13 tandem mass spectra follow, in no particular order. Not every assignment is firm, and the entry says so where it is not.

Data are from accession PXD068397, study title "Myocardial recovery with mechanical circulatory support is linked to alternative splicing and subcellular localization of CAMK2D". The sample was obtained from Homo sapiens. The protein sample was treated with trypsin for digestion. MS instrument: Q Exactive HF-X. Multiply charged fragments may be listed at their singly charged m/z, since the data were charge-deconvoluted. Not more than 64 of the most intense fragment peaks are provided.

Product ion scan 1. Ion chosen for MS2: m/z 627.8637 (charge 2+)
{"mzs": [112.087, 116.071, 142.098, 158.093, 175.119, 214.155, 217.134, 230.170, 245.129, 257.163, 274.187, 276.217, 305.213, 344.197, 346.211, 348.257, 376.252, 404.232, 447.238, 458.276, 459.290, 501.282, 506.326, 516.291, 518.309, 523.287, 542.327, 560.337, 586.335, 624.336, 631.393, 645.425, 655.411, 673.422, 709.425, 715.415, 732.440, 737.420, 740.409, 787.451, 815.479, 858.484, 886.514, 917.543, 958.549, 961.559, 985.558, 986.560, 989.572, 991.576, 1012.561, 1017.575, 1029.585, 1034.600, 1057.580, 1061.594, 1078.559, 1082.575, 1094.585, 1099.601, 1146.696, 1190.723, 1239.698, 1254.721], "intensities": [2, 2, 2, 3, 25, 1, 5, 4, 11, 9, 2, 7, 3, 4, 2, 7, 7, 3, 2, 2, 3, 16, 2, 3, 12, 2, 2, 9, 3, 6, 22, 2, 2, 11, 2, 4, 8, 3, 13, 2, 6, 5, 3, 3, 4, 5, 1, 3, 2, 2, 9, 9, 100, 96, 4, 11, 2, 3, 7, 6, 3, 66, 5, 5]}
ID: [+304.2071]-AM[+15.9949]TIPFVR - 99%
Molecular formula: C51[13C]7H96N12[15N]2O14S
Theoretical neutral mass: 1253.7127 Da
Precursor neutral mass: 1253.713 Da
Residues whose order the peaks leave open: P5-F6
Peaks accounted for:
- 175.119: y1
- 631.393: y5
- 501.282: y4-NH3
- 518.309: y4
- 673.422: b4-CH4SO
- 560.337: b3-CH4SO
- 257.163: y2-NH3
- 732.440: y6
- 348.257: a1
- 376.252: b1
- 624.336: b3
- 815.479: y7-CH4SO
- 1254.721: parent
- 715.415: y6-NH3
- 344.197: internal-PFV
- 158.093: y1-NH3
- 737.420: b4
- 917.543: b6-CH4SO
- 404.232: y3-NH3
- 305.213: tag ion
- 459.290: b2-CH4SO
- 274.187: y2
- 523.287: b2
- 112.087: Imm-R-NH3
- 709.425: a4

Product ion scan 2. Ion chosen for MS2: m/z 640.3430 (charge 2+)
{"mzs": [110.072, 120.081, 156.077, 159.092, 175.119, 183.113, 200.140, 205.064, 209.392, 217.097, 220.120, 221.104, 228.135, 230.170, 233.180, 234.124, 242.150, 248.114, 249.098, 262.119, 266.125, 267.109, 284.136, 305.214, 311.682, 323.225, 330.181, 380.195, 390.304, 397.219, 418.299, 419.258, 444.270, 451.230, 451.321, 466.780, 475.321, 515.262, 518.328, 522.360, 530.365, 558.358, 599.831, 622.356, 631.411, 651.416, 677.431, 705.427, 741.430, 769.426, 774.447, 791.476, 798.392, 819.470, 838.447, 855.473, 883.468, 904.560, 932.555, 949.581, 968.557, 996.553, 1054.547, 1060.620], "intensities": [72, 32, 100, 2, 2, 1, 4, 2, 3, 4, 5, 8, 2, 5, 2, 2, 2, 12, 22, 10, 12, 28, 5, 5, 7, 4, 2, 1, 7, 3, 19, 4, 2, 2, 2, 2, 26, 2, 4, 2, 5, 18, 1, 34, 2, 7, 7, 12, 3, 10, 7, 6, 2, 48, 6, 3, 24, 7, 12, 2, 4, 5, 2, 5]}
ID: [+304.2071]-LGM[+15.9949]FNIQH - 99%
Molecular formula: C51[13C]7H91N13[15N]2O15S
Theoretical neutral mass: 1278.6715 Da
Precursor neutral mass: 1278.671 Da
Residues whose order the peaks leave open: none
Peaks accounted for:
- 156.077: y1
- 110.072: Imm-H
- 819.470: b5-CH4SO
- 622.356: b3
- 120.081: Imm-F
- 267.109: y2-NH3
- 475.321: b2
- 883.468: b5
- 418.299: b1
- 558.358: b3-CH4SO
- 932.555: b6-CH4SO
- 266.125: y2-H2O
- 705.427: b4-CH4SO
- 769.426: b4
- 262.119: internal-FN
- 390.304: a1
- 996.553: b6
- 1060.620: b7-CH4SO
- 284.136: y2
- 305.214: tag ion
- 968.557: a6
- 200.140: internal-NI-CO
- 855.473: a5
- 397.219: y3
- 741.430: a4
- 205.064: internal-GM[+15.9949]
- 228.135: internal-NI
- 234.124: internal-FN-CO
- 798.392: y7-CH4SO
- 242.150: internal-IQ
- 380.195: y3-NH3

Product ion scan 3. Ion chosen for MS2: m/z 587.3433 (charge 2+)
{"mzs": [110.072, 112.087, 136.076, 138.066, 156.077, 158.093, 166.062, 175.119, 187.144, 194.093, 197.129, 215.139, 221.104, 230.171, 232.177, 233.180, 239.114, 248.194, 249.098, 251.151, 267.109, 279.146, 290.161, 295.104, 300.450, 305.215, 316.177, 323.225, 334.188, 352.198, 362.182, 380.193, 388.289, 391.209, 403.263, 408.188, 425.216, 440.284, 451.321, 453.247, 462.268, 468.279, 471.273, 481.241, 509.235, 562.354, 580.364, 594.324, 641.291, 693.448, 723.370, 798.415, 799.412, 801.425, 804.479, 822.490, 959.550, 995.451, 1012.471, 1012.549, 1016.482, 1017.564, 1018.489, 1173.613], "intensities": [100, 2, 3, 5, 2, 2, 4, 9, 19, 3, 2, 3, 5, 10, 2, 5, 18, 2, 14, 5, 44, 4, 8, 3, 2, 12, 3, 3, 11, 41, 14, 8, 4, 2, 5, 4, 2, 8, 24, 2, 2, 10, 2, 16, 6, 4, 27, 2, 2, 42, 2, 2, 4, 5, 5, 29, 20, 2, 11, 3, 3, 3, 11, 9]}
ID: TIHELEK[+304.2071] - 95%
Molecular formula: C46[13C]7H89N11[15N]2O16
Theoretical neutral mass: 1172.6726 Da
Precursor neutral mass: 1172.672 Da
Residues whose order the peaks leave open: T1-I2
Peaks accounted for:
- 110.072: Imm-H
- 267.109: internal-HE
- 693.448: y3
- 352.198: b3
- 822.490: y4
- 580.364: y2
- 451.321: y1
- 959.550: y5
- 187.144: a2
- 239.114: internal-HE-CO
- 481.241: b4
- 249.098: internal-HE-H2O
- 362.182: internal-IHE-H2O
- 305.215: tag ion
- 334.188: b3-H2O
- 380.193: internal-IHE
- 509.235: internal-HELE
- 804.479: y4-H2O
- 251.151: internal-IH
- 562.354: y2-H2O
- 215.139: b2
- 197.129: b2-H2O
- 453.247: a4
- 723.370: b6
- 471.273: y5-H2O^2
- 594.324: b5

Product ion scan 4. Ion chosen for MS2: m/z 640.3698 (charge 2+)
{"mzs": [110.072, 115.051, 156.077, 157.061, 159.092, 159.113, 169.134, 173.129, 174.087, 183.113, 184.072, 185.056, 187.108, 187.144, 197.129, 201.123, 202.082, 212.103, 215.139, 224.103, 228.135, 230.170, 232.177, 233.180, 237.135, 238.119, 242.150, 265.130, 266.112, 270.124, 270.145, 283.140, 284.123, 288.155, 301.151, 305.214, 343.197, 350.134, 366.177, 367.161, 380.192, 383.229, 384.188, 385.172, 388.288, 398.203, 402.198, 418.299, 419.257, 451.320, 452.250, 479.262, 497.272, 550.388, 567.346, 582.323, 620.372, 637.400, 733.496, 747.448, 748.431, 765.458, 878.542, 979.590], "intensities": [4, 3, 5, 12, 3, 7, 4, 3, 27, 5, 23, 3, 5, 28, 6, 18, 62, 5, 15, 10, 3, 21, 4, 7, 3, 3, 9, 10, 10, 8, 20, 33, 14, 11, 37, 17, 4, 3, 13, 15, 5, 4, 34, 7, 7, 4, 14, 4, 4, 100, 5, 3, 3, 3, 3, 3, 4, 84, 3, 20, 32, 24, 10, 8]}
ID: NSVTLQWK[+304.2071] - 99%
Molecular formula: C52[13C]7H95N13[15N]2O16
Theoretical neutral mass: 1278.7257 Da
Precursor neutral mass: 1278.725 Da
Residues whose order the peaks leave open: N1-S2
Peaks accounted for:
- 451.320: y1
- 637.400: y2
- 202.082: b2
- 301.151: b3
- 384.188: b4-H2O
- 283.140: b3-H2O
- 748.431: y3-NH3
- 187.144: internal-TL-CO
- 174.087: a2
- 765.458: y3
- 184.072: b2-H2O
- 747.448: y3-H2O
- 270.145: internal-SVT-H2O
- 201.123: internal-VT
- 305.214: tag ion
- 215.139: internal-TL
- 284.123: b3-NH3
- 402.198: b4
- 288.155: internal-SVT
- 878.542: y4
- 242.150: internal-LQ
- 979.590: y5
- 385.172: b4-NH3
- 159.113: internal-SV-CO
- 197.129: internal-TL-H2O
- 187.108: internal-SV
- 183.113: internal-VT-H2O
- 343.197: internal-TLQ
- 620.372: y2-NH3
- 497.272: b5-H2O
- 159.092: Imm-W
- 185.056: b2-NH3
- 173.129: internal-VT-CO

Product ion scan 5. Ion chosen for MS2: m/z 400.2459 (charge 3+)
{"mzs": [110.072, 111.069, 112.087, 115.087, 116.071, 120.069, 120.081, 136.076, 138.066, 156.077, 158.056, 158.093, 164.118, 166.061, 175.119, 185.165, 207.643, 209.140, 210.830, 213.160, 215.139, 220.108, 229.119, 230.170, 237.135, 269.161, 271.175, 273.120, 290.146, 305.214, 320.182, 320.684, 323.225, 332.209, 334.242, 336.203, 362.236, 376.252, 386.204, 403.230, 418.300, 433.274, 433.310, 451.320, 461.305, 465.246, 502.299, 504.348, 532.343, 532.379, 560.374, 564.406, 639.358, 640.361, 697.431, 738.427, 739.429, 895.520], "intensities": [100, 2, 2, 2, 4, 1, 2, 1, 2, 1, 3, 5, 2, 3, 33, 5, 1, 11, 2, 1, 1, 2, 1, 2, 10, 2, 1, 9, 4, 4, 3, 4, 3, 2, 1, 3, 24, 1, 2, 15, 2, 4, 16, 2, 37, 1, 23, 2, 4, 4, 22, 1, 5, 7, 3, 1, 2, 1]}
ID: [+304.2071]-GVVHVIDR - 99%
Molecular formula: C47[13C]7H92N14[15N]2O14
Theoretical neutral mass: 1197.7154 Da
Precursor neutral mass: 1197.716 Da
Residues whose order the peaks leave open: none
Peaks accounted for:
- 110.072: Imm-H
- 461.305: b2
- 175.119: y1
- 362.236: b1
- 502.299: y4
- 560.374: b3
- 433.310: a2
- 403.230: y3
- 209.140: internal-VH-CO
- 237.135: internal-VH
- 273.120: y2-NH3
- 158.093: y1-NH3
- 639.358: y5
- 185.165: internal-VI-CO
- 532.379: a3
- 305.214: tag ion
- 290.146: y2
- 320.182: y5^2
- 697.431: b4
- 336.203: internal-VVH
- 112.087: Imm-R-NH3
- 386.204: y3-NH3
- 213.160: internal-VI
- 738.427: y6
- 334.242: a1
- 465.246: internal-HVID
- 229.119: internal-ID

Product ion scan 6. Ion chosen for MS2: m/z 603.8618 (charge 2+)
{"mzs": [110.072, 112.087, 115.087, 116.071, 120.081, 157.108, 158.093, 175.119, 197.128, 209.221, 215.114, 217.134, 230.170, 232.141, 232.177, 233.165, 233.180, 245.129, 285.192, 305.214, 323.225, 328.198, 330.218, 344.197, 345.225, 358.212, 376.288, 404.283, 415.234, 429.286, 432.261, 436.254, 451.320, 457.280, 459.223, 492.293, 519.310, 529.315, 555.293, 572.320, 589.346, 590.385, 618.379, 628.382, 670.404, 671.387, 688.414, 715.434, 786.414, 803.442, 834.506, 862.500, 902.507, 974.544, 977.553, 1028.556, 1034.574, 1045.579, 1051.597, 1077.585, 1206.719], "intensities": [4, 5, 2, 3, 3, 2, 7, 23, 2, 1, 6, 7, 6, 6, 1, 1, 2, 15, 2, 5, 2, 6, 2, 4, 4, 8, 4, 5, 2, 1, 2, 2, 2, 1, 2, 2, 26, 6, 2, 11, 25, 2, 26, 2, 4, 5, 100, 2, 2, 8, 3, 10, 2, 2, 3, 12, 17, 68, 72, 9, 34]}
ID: [+304.2071]-VDVPFIGR - 99%
Molecular formula: C50[13C]7H92N12[15N]2O14
Theoretical neutral mass: 1205.7093 Da
Precursor neutral mass: 1205.709 Da
Residues whose order the peaks leave open: none
Peaks accounted for:
- 688.414: y6
- 1206.719: parent
- 618.379: b3
- 519.310: b2
- 589.346: y5
- 175.119: y1
- 245.129: internal-PF
- 572.320: y5-NH3
- 862.500: b5
- 358.212: internal-PFI
- 803.442: y7
- 158.093: y1-NH3
- 217.134: internal-PF-CO
- 232.141: y2
- 328.198: y3-NH3
- 215.114: y2-NH3
- 305.214: tag ion
- 404.283: b1
- 112.087: Imm-R-NH3
- 671.387: y6-NH3
- 376.288: a1
- 344.197: internal-VPF
- 345.225: y3
- 120.081: Imm-F
- 834.506: a5
- 415.234: internal-PFIG
- 197.128: internal-VP
- 786.414: y7-NH3
- 492.293: y4
- 715.434: b4
- 459.223: internal-DVPF
- 590.385: a3
- 157.108: y1-H2O
- 457.280: internal-VPFI

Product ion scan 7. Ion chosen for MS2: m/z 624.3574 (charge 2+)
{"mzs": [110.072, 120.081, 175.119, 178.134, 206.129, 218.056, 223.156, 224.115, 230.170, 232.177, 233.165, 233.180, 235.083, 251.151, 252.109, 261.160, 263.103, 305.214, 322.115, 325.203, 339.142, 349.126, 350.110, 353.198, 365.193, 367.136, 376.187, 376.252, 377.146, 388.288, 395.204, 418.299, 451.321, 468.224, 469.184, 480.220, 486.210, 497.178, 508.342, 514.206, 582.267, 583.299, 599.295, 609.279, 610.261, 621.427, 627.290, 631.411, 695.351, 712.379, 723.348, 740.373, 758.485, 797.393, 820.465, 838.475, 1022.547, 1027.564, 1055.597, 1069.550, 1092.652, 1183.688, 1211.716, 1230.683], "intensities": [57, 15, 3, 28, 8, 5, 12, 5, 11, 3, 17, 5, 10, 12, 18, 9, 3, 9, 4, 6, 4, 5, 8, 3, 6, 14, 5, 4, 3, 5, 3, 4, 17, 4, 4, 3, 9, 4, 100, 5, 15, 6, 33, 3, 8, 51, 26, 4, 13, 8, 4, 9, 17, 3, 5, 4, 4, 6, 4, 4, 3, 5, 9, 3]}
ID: LFDNHLGK[+304.2071] - 99%
Molecular formula: C51[13C]7H91N13[15N]2O15
Theoretical neutral mass: 1246.6995 Da
Precursor neutral mass: 1246.700 Da
Residues whose order the peaks leave open: L1-F2
Peaks accounted for:
- 508.342: y2
- 110.072: Imm-H
- 621.427: y3
- 599.295: a5
- 627.290: b5
- 252.109: internal-NH
- 451.321: y1
- 233.165: a2
- 758.485: y4
- 120.081: Imm-F
- 367.136: internal-DNH
- 251.151: internal-HL
- 223.156: internal-HL-CO
- 305.214: tag ion
- 261.160: b2
- 740.373: b6
- 610.261: b5-NH3
- 712.379: a6
- 365.193: internal-NHL
- 514.206: internal-FDNH
- 376.187: b3
- 224.115: internal-NH-CO
- 723.348: b6-NH3
- 480.220: internal-DNHL
- 263.103: internal-FD
- 377.146: internal-FDN
- 797.393: b7
- 609.279: b5-H2O

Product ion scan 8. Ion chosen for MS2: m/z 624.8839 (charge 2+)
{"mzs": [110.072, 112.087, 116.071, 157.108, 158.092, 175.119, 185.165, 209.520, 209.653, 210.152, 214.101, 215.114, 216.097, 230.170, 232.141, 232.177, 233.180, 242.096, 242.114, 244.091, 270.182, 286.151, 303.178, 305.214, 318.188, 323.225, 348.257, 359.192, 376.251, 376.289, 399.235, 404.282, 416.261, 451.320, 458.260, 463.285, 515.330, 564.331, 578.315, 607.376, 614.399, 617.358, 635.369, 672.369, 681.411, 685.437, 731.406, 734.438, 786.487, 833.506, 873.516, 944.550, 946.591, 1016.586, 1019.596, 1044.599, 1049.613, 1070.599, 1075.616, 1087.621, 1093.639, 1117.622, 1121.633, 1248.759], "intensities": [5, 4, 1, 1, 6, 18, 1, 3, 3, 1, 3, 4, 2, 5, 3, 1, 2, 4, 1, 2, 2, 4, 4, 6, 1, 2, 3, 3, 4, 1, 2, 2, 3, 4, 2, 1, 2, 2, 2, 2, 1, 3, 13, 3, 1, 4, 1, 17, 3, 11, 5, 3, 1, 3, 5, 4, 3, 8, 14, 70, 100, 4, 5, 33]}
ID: [+304.2071]-ASTAVVIAGR - 99%
Molecular formula: C48[13C]7H98N14[15N]2O16
Theoretical neutral mass: 1247.7522 Da
Precursor neutral mass: 1247.753 Da
Residues whose order the peaks leave open: none
Peaks accounted for:
- 1248.759: parent
- 175.119: y1
- 734.438: b5
- 635.369: b4
- 833.506: b6
- 305.214: tag ion
- 158.092: y1-NH3
- 873.516: y9
- 376.251: b1
- 112.087: Imm-R-NH3
- 215.114: y2-NH3
- 286.151: y3-NH3
- 303.178: y3
- 685.437: y7
- 416.261: y4
- 348.257: a1
- 232.141: y2
- 359.192: internal-STAV
- 617.358: b4-H2O
- 786.487: y8
- 515.330: y5
- 564.331: b3
- 607.376: a4
- 270.182: internal-AVV
- 399.235: y4-NH3
- 614.399: y6
- 463.285: b2
- 946.591: b7
- 157.108: y1-H2O

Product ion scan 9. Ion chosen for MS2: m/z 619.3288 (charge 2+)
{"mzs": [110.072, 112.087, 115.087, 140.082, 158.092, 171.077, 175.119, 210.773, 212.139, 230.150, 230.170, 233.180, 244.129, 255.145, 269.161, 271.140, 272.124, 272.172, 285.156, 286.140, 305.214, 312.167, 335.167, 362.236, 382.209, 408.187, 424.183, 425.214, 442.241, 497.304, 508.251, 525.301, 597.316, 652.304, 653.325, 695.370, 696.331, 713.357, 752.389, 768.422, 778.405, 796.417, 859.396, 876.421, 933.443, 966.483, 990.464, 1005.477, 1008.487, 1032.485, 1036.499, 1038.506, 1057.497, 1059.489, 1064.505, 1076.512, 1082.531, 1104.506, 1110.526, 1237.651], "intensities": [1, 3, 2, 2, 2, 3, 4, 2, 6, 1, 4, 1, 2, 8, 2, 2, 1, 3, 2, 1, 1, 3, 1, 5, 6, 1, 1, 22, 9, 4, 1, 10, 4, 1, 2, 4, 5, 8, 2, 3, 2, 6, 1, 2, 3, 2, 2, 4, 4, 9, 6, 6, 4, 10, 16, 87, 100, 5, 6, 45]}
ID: [+304.2071]-GYP[+15.9949]GTP[+15.9949]GPR - 75%
Precursor neutral mass: 1236.643 Da
Peaks accounted for:
- 1237.651: parent
- 425.214: y4-NH3
- 525.301: b2
- 442.241: y4
- 255.145: y2-NH3
- 713.357: y7
- 796.417: b5
- 362.236: b1
- 696.331: y7-NH3
- 175.119: y1
- 497.304: a2
- 695.370: b4
- 768.422: a5
- 272.172: y2
- 312.167: y3-NH3
- 112.087: Imm-R-NH3
- 966.483: b7
- 876.421: y8
- 158.092: y1-NH3
- 778.405: b5-H2O
- 272.124: internal-P[+15.9949]GT
- 305.214: tag ion
- 859.396: y8-NH3

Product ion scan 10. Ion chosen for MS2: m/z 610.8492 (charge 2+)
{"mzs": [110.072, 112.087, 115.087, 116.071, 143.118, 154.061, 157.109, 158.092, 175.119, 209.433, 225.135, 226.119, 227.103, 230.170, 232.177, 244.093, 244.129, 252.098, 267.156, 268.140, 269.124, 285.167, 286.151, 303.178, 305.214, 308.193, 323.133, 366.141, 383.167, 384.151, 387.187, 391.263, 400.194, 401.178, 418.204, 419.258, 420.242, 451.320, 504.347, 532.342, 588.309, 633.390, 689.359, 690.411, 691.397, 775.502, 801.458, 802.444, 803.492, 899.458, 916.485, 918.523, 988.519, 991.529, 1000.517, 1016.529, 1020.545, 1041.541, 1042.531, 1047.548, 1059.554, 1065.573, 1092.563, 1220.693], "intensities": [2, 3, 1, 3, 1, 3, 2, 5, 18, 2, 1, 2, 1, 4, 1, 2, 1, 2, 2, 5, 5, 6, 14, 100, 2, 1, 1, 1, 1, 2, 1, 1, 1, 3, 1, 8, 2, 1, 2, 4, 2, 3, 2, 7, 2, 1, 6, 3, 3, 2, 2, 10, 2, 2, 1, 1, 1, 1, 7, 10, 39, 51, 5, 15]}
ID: [+304.2071]-NLTGLN[+0.9840]QR - 99%
Molecular formula: C45[13C]7H90N14[15N]2O17
Theoretical neutral mass: 1219.6845 Da
Precursor neutral mass: 1219.684 Da
Residues whose order the peaks leave open: none
Peaks accounted for:
- 303.178: y2
- 175.119: y1
- 1220.693: parent
- 286.151: y2-NH3
- 918.523: b6
- 419.258: b1
- 690.411: b4
- 285.167: y2-H2O
- 158.092: y1-NH3
- 532.342: b2
- 633.390: b3
- 803.492: b5
- 112.087: Imm-R-NH3
- 802.444: y7
- 401.178: y3-NH3
- 157.109: y1-H2O
- 689.359: y6
- 305.214: tag ion
- 504.347: a2
- 244.093: internal-N[+0.9840]Q
- 588.309: y5
- 391.263: a1
- 775.502: a5
- 400.194: y3-H2O
- 418.204: y3
- 387.187: internal-TGLN[+0.9840]

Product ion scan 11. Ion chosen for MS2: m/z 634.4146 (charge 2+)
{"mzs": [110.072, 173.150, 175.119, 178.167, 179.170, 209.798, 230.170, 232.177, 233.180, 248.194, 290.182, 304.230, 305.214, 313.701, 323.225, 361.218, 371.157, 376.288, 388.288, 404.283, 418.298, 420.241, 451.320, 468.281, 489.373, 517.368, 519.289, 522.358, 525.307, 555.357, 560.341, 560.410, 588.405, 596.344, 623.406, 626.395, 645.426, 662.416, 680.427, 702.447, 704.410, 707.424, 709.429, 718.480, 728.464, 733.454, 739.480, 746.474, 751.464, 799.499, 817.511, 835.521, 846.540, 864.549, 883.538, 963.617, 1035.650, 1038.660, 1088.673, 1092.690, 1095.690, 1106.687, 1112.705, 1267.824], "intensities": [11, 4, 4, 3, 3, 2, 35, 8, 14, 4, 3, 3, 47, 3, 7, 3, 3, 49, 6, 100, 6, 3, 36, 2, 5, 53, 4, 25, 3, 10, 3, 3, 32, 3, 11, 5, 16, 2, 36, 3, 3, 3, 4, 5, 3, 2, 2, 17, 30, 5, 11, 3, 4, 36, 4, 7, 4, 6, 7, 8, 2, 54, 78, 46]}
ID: [+304.2071]-VLAGTAK[+304.2071] - 99%
Molecular formula: C45[13C]14H104N10[15N]4O15
Theoretical neutral mass: 1266.8157 Da
Precursor neutral mass: 1266.815 Da
Residues whose order the peaks leave open: none
Peaks accounted for:
- 404.283: b1
- 517.368: b2
- 376.288: a1
- 305.214: tag ion
- 1267.824: parent
- 864.549: y6
- 680.427: y4
- 451.320: y1
- 588.405: b3
- 751.464: y5
- 522.358: y2
- 746.474: b5
- 645.426: b4
- 623.406: y3
- 817.511: b6
- 799.499: b6-H2O
- 718.480: a5
- 489.373: a2
- 846.540: y6-H2O
- 560.410: a3
- 728.464: b5-H2O
- 733.454: y5-H2O
- 662.416: y4-H2O

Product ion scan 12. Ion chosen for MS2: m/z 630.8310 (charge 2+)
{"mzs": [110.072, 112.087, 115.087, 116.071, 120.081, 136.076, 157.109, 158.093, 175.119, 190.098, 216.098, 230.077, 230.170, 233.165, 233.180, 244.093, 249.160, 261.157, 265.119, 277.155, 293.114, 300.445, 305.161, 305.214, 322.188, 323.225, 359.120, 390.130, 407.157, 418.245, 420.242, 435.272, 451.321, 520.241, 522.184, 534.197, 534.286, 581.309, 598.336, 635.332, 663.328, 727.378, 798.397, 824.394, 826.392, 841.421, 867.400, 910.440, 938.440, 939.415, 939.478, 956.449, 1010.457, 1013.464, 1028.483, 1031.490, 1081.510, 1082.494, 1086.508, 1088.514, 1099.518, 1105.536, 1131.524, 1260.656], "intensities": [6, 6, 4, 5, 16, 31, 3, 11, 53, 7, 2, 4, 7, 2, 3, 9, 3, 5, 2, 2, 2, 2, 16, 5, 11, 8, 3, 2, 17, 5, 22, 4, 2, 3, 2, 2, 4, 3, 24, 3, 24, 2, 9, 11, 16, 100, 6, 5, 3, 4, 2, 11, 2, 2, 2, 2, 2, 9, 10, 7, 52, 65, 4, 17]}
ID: [+304.2071]-N[+0.9840]NEYIFR - 99%
Molecular formula: C51[13C]7H86N12[15N]2O17
Theoretical neutral mass: 1259.6471 Da
Precursor neutral mass: 1259.647 Da
Residues whose order the peaks leave open: none
Peaks accounted for:
- 841.421: y6
- 175.119: y1
- 136.076: Imm-Y
- 663.328: b3
- 598.336: y4
- 420.242: b1
- 407.157: internal-NEY
- 1260.656: parent
- 120.081: Imm-F
- 826.392: b4
- 305.161: y2-NH3
- 824.394: y6-NH3
- 158.093: y1-NH3
- 322.188: y2
- 244.093: internal-NE
- 798.397: a4
- 112.087: Imm-R-NH3
- 305.214: tag ion
- 418.245: y3-NH3
- 435.272: y3
- 534.286: b2
- 520.241: internal-NEYI
- 635.332: a3
- 249.160: internal-YI-CO
- 581.309: y4-NH3
- 157.109: y1-H2O
- 277.155: internal-YI
- 727.378: y5
- 265.119: internal-EY-CO
- 939.478: b5
- 293.114: internal-EY
- 216.098: internal-NE-CO

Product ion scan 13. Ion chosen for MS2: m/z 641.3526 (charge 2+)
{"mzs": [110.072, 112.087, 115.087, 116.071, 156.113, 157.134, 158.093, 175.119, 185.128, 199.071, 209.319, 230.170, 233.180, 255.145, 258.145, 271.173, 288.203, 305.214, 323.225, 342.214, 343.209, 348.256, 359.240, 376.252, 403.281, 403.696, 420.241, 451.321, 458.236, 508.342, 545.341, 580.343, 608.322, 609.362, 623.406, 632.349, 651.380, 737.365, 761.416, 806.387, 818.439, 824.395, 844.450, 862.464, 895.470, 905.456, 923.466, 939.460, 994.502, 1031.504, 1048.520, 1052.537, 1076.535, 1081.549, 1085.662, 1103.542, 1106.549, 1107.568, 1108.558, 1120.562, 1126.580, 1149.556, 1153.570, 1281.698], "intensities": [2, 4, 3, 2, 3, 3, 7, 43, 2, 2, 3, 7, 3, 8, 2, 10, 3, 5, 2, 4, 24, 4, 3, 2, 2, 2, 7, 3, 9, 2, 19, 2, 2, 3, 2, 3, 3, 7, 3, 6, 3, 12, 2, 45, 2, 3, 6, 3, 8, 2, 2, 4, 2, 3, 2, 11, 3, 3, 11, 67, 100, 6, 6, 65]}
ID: [+304.2071]-DTSESVALR - 99%
Molecular formula: C47[13C]7H93N13[15N]2O20
Theoretical neutral mass: 1280.6897 Da
Precursor neutral mass: 1280.691 Da
Residues whose order the peaks leave open: none
Peaks accounted for:
- 1281.698: parent
- 862.464: y8
- 175.119: y1
- 545.341: y5
- 824.395: b5
- 994.502: b7
- 420.241: b1
- 158.093: y1-NH3
- 737.365: b4
- 806.387: b5-H2O
- 923.466: b6
- 305.214: tag ion
- 342.214: y3-NH3
- 112.087: Imm-R-NH3
- 761.416: y7
- 359.240: y3
- 632.349: parent-H2O^2
- 905.456: b6-H2O
- 288.203: y2
- 608.322: b3
- 895.470: a6
- 844.450: y8-H2O
- 258.145: internal-SVA